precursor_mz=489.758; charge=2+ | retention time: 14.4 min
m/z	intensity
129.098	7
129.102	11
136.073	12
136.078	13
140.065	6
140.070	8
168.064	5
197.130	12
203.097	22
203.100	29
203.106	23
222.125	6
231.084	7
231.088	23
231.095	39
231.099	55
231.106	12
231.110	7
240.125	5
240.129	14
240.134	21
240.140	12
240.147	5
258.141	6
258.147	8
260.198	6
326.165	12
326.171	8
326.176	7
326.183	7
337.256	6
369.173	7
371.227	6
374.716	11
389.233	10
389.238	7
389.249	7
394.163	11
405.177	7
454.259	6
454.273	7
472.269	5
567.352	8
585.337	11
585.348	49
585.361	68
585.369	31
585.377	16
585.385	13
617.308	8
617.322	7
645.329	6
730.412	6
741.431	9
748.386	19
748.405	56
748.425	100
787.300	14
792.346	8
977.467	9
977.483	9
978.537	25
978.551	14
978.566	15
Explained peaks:
y2 +KL	260.20
y3 +E	389.24
y5 +PV	585.36
y6 +Y	748.43
y6++	374.72
b2 +TE	231.10
b3 +Y	394.16
y3-H2O	371.23
y5-H2O	567.35
y6-H2O	730.41
a2	203.10
int(PVE)	326.17
imm. Y	136.08
Ranked matches:
1. TEYPVEKL - 0.90
PTMs: none
Formula: C45H71N9O15
Theoretical neutral mass: 977.5070 Da
Cleavages seen: 4 of 7
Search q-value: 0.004
From protein: Medium-chain specific acyl-CoA dehydrogenase, mitochondrial (ACADM, P11310)
Protein positions: 383-390
Taxon: Homo sapiens
Neutral mass: 977.501 Da
Residues the ladder does not order: T1-E2, P4-V5, K7-L8

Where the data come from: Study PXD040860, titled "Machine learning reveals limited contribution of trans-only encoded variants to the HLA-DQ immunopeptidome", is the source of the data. Species of origin: Homo sapiens. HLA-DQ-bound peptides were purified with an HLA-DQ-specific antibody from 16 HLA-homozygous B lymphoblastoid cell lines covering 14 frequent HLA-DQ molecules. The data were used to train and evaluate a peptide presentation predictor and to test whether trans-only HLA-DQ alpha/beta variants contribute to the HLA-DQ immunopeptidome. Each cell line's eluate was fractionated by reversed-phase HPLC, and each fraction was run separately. Conditions of this sample: run type: fraction series; strain: IHW09084; material: HLA-homozygous B lymphoblastoid cells; medium: RPMI with 15% fetal bovine serum and sodium pyruvate; extract: HLA-DQ-bound peptides (SPVL3 antibody affinity eluate); fraction: RP-HPLC fraction 19. Undigested sample; no protease applied. Tandem mass spectra were obtained on TripleTOF 5600.